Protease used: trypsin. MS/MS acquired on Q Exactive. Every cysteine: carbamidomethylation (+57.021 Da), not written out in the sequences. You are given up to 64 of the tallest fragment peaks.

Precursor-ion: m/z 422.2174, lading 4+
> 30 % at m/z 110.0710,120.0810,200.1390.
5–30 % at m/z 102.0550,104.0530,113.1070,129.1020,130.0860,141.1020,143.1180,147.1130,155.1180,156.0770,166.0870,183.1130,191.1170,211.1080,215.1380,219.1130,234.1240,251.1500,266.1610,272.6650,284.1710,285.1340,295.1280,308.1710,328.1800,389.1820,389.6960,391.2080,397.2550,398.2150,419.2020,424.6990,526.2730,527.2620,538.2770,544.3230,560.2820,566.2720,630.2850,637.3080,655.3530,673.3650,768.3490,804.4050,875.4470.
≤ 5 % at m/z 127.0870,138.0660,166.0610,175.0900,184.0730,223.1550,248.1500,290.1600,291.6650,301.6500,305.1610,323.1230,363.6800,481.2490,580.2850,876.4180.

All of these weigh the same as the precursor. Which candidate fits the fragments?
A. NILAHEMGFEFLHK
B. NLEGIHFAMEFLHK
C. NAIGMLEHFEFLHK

Answer: B
Matching b and y ions: 6 for A, 9 for B and 6 for C.

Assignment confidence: near certain
Interpreted peaks: 147.1130 y1, 284.1710 y2, 397.2550 y3, 544.3230 y4, 272.6650 y4++, 673.3650 y5, 804.4050 y6, 875.4470 y7, 580.2850 y9++, 129.1020 y1-H2O, 130.0860 y1-NH3, 266.1610 y2-H2O, 655.3530 y5-H2O, 328.1800 y5-H2O++, 211.1080 b2-NH3, 200.1390 a2, 191.1170 internal FA-CO, 219.1130 internal FA, 223.1550 internal IH-CO, 251.1500 internal IH, 285.1340 internal HF, 308.1710 internal GIH, 398.2150 internal IHF, 527.2620 internal EFLH, 102.0550 immonium E, 104.0530 immonium M, 110.0710 immonium H, 120.0810 immonium F